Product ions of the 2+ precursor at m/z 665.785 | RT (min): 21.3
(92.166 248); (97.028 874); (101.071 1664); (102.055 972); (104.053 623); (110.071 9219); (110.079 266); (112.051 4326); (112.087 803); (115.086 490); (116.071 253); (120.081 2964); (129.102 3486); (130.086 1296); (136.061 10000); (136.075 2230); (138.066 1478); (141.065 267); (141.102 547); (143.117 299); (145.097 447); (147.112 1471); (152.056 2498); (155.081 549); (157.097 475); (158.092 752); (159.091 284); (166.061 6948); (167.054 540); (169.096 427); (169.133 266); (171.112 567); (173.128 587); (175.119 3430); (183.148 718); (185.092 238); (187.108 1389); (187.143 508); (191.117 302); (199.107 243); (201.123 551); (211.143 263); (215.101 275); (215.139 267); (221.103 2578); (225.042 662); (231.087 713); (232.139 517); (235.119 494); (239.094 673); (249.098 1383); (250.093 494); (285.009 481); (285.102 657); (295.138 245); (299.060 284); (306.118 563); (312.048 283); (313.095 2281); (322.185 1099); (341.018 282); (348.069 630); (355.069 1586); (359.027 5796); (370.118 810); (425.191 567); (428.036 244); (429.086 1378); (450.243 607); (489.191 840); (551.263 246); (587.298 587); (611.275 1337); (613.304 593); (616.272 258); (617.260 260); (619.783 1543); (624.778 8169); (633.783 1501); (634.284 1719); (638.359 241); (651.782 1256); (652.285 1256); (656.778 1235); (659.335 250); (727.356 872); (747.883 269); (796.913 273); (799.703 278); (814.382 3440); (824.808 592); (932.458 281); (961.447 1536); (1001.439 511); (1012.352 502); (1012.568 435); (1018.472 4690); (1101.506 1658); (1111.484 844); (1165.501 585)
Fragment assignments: y1 +R at 175.119; y2 +F at 322.185; y3 +Q at 450.243; y4 +Y at 613.304; y5 +N at 727.356; y6 +S at 814.382; y7 +F at 961.447; y8 +G at 1018.472; y9 +M[Oxidation] at 1165.501; b1 +[Formyl]-H at 166.061; b2 +M[Oxidation] at 313.095; b3 +G at 370.118; y1-NH3 at 158.092; y8-NH3 at 1001.439; y9-CH4SO at 1101.506; b2-CH4SO at 249.098; b3-CH4SO at 306.118; a1 at 138.066; a2 at 285.102; parent-CH4SO++ at 633.783; parent-H2O++ at 656.778; imm. Q at 101.071; imm. M at 104.053; imm. H at 110.071; imm. R-NH3 at 112.087; imm. F at 120.081; imm. Y at 136.075; parent-CH4SO++ isotope at 634.284
Peptide matches:
* [Formyl]-HM[Oxidation]GFSNYQFR, 0.90
Mods: formylation on the N-terminus and oxidation on M2 | Elemental formula: C59H79N17O17S | Monoisotopic mass: 1329.5561 Da | Explained intensity: 43% | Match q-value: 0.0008 | Precursor neutral mass: 1329.555 Da

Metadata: Source organism: Caulobacter vibrioides NA1000. Sample conditions: strain: NA1000; material: cells; genotype: wild type; time: exponential phase; medium: PYE; extract: SCX fraction, IMAC phosphopeptide enrichment. Cleaved with trypsin. Fragmentation: HCD; instrument: Q Exactive.